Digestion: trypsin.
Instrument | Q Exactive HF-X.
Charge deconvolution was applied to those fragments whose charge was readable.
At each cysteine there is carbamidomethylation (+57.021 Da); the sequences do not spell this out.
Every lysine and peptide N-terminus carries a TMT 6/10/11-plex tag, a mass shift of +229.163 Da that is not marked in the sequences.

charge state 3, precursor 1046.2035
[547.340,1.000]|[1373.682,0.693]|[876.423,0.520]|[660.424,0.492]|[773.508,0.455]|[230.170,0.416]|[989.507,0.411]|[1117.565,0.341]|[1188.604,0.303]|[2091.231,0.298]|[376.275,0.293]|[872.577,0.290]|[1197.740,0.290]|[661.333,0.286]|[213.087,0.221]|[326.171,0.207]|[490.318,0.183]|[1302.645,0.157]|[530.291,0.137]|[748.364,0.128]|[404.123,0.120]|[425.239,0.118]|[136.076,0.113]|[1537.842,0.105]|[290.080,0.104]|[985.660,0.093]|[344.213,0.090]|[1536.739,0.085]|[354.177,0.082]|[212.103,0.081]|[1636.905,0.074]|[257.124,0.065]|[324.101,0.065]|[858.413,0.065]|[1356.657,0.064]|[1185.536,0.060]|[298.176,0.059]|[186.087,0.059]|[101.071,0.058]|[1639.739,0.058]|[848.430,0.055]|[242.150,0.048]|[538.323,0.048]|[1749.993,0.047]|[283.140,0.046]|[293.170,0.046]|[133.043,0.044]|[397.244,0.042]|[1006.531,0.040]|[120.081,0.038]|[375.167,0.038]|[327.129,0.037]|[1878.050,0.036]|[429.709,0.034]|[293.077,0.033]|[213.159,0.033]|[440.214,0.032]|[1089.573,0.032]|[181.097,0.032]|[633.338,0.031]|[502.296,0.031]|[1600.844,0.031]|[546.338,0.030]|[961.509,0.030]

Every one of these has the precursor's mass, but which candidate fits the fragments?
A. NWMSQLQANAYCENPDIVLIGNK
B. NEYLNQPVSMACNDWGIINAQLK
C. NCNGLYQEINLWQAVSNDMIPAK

The answer is NWMSQLQANAYCENPDIVLIGNK, option A.

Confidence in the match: 0.99
Ions assigned: 101.071 (imm Q) | 133.043 (imm C(cam)) | 136.076 (imm Y) | 186.087 (AN internal) | 212.103 (NP internal) | 213.087 (PD internal) | 213.159 (IV internal) | 230.170 (cleaved tag) | 242.150 (QL internal) | 257.124 (ANA internal) | 290.080 (CE internal) | 324.101 (YC internal) | 326.171 (PDI internal) | 327.129 (NPD internal) | 344.213 (b1) | 376.275 (y1) | 404.123 (CEN internal) | 425.239 (PDIV internal) | 440.214 (NPDI internal) | 490.318 (y2) | 502.296 (a2) | 530.291 (b2) | 538.323 (PDIVL internal) | 547.340 (y3) | 633.338 (a3) | 660.424 (y4) | 661.333 (b3) | 748.364 (b4) | 773.508 (y5) | 848.430 (a5) | 858.413 (b5-H2O) | 872.577 (y6) | 876.423 (b5) | 961.509 (a6) | 985.660 (y7) | 989.507 (b6) | 1089.573 (a7) | 1117.565 (b7) | 1188.604 (b8) | 1197.740 (y9) | 1302.645 (b9) | 1356.657 (b10-NH3) | 1373.682 (b10) | 1536.739 (b11) | 1600.844 (y12)